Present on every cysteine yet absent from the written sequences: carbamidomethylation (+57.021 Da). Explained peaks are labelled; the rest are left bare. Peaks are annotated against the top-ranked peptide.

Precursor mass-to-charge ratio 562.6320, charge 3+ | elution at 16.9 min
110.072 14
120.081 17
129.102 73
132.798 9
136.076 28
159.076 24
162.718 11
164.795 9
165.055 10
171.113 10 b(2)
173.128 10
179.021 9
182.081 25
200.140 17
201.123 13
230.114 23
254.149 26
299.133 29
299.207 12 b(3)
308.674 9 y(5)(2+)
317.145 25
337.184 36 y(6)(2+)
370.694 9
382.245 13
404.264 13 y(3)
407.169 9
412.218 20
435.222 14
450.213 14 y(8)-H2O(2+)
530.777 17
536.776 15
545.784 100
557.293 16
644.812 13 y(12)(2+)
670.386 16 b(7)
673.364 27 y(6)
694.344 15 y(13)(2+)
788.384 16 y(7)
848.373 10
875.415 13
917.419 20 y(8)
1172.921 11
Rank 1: VAKVSQGVEDGPDTKR
Confidence: near certain, 99%
Modified residues: none | Formula: C70H120N22O26 | Calculated monoisotopic mass: 1684.8744 Da | Precursor error: -0.1 ppm | Share of listed intensity explained: 25% | Cleavages seen: 9 of 15 | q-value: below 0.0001 | Protein's organism: Homo sapiens | Observed mass: 1684.874 Da

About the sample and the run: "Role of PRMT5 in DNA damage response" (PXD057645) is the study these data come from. organism=Homo sapiens. Experimental condition: treatment: untreated. Cleaved with trypsin. Instrument: Orbitrap Exploris 240, HCD.